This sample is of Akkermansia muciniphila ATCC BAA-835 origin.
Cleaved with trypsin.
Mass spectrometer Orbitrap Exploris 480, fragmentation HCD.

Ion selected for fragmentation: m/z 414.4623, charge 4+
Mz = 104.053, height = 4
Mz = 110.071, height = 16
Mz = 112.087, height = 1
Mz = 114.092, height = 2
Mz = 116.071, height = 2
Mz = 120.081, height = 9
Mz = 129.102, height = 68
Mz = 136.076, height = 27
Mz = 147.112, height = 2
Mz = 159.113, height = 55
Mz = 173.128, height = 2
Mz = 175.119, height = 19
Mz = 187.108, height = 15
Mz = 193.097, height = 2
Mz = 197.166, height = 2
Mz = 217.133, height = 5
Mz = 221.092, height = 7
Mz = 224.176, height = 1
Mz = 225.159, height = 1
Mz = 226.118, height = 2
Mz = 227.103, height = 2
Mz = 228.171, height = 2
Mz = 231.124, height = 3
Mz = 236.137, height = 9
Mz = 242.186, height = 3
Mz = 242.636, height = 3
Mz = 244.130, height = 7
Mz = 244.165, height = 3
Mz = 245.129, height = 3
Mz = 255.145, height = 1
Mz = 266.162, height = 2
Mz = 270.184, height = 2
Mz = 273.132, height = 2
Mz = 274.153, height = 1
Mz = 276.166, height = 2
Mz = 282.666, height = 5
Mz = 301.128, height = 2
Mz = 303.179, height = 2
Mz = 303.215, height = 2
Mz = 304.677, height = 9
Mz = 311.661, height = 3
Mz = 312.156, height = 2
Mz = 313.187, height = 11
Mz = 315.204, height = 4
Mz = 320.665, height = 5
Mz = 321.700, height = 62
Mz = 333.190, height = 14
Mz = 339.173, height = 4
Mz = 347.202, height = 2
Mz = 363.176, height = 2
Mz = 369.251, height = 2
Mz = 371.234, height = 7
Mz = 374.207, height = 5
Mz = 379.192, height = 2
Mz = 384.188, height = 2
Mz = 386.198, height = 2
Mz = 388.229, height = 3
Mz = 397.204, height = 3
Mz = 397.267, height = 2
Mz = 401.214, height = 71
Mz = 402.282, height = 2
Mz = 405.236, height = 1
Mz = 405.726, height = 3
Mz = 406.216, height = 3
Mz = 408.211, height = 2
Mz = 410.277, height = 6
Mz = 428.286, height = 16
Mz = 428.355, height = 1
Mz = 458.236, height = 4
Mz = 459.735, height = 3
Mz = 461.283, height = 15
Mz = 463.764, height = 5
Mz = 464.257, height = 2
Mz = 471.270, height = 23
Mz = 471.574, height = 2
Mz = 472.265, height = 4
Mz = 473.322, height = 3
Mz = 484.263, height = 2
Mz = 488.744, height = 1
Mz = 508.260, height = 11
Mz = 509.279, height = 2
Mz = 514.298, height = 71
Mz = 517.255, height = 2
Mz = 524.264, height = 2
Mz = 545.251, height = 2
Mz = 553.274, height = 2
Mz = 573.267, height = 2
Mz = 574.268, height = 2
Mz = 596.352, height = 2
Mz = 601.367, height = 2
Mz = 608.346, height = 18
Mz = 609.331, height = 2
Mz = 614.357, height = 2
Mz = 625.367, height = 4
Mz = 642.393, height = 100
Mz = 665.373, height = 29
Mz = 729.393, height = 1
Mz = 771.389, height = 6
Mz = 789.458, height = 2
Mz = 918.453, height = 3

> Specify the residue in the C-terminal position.
R (arginine).

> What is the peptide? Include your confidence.
DKHKMPFYHPAQR, very high

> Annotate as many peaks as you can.
y1 (175.119), y2 (303.179), y4 (471.270), y4^2+ (236.137), y6 (771.389), y6^2+ (386.198), y7 (918.453), y7^2+ (459.735), y8^2+ (508.260), y8^3+ (339.173), b2 (244.130), b4 (509.279), b4^2+ (255.145), b5^2+ (320.665), b8^2+ (524.264), b2-H2O (226.118), b2-NH3 (227.103), b3-H2O (363.176), b5-H2O^2+ (311.661), b5-NH3^2+ (312.156), immonium M (104.053), immonium H (110.071), immonium R-NH3 (112.087), immonium F (120.081), immonium Y (136.076)
Apparently also in the isolation window: SVKLPER, 2+, precursor 414.75. Ions: b2 (187.108), b3 (315.204), y3 (401.214), b4 (428.286), y4 (514.298), y5 (642.393)